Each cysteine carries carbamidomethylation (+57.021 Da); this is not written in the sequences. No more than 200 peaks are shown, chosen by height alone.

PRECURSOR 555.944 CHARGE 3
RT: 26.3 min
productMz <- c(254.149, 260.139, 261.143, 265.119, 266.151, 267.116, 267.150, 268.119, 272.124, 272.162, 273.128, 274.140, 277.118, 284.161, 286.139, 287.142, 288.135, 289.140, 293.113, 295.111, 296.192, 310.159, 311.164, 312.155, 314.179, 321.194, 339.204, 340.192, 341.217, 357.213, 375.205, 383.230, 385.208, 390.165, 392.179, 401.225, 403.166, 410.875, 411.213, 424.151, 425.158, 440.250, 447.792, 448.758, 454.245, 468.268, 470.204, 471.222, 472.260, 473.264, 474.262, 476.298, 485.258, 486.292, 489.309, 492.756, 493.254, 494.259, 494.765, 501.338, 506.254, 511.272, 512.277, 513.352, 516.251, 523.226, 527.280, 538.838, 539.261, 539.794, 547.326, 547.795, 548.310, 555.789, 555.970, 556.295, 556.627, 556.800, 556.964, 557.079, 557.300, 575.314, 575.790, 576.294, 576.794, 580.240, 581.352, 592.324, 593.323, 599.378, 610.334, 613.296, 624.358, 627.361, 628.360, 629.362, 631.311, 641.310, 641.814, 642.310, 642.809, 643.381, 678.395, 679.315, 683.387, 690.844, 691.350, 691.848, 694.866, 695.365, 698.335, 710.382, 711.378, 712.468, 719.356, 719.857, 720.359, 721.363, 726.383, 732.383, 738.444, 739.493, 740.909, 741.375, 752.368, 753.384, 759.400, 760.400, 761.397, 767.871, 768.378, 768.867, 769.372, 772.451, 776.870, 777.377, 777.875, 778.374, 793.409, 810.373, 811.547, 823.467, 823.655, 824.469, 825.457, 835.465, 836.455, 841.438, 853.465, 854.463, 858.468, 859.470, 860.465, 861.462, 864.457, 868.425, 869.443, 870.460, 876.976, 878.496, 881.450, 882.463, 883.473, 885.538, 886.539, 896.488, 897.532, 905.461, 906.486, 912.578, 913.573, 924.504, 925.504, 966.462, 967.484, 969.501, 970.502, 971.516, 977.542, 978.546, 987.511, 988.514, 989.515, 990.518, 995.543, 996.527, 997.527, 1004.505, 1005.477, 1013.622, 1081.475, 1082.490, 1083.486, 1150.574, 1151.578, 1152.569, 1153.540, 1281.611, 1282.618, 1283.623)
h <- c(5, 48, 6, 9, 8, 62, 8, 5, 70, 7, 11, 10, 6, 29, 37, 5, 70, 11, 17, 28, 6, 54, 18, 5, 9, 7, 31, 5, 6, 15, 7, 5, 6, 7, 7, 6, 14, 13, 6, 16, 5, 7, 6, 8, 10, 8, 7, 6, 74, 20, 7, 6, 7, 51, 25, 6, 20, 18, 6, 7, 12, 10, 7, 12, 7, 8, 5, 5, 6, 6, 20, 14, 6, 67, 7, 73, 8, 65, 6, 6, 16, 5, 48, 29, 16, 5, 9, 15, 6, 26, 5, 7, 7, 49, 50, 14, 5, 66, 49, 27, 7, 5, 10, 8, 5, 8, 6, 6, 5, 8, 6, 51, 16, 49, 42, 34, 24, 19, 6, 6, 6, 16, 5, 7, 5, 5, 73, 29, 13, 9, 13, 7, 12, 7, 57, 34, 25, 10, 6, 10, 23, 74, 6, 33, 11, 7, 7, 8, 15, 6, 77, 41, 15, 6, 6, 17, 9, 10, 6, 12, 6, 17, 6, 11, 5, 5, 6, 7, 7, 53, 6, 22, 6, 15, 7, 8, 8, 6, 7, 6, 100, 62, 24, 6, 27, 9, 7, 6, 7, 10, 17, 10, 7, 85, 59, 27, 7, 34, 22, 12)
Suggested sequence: IDGVMYEVMRPPMK, very strong, 99%
PTMs: none
Chemical formula: C73H120N18O20S3
Calculated monoisotopic mass: 1664.8088 Da
Intensity explained: 45%
Bonds covered: 11 of 13
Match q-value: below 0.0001
Neutral mass: 1664.810 Da
Order not fixed by the main ion series: P12-K14
Annotated peaks: 272.124 internal DGV, 273.128 internal DGV 13C, 286.139 b3, 287.142 b3 13C, 288.135 internal GVM, 289.140 internal GVM 13C, 357.213 a4, 375.205 y3, 385.208 b4, 392.179 internal YEV, 403.166 internal DGVM, 424.151 internal MYE, 425.158 internal MYE 13C, 454.245 y4-18, 472.260 y4, 473.264 y4 13C, 485.258 y8-18^2, 516.251 b5, 523.226 internal VMYE, 575.790 y9^2, 576.294 y9^2 13C, 576.794 y9^2 13C2, 628.360 y5, 629.362 y5 13C, 641.310 y10^2, 641.814 y10^2 13C, 642.310 y10^2 13C2, 642.809 y10^2 13C3, 679.315 b6, 690.844 y11^2, 691.350 y11^2 13C, 691.848 y11^2 13C2, 719.356 y12^2, 719.857 y12^2 13C, 720.359 y12^2 13C2, 759.400 y6, 760.400 y6 13C, 761.397 y6 13C2, 767.871 y13-18^2, 768.378 y13-18^2 13C, 776.870 y13^2, 777.377 y13^2 13C, 777.875 y13^2 13C2, 778.374 y13^2 13C3, 841.438 y7-17, 858.468 y7, 859.470 y7 13C, 969.501 y8-18, 970.502 y8-18 13C, 987.511 y8, 988.514 y8 13C, 989.515 y8 13C2, 990.518 y8 13C3, 1150.574 y9, 1151.578 y9 13C, 1281.611 y10, 1282.618 y10 13C, 1283.623 y10 13C2

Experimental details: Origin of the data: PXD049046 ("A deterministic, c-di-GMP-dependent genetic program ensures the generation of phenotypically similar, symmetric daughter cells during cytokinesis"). The origin of the sample is Myxococcus xanthus. Cells with biotin 100 µM and cephalexin 35 µg/ml for 4 h; RIPA lysis, streptavidin bead enrichment, on-bead trypsin digest, C18 desalting; nanoLC C18 40 min gradient, Orbitrap Exploris 480, data-dependent acquisition. The proteins were cleaved with trypsin. The fragmentation method was HCD, and the measurements were made on Orbitrap Exploris 480.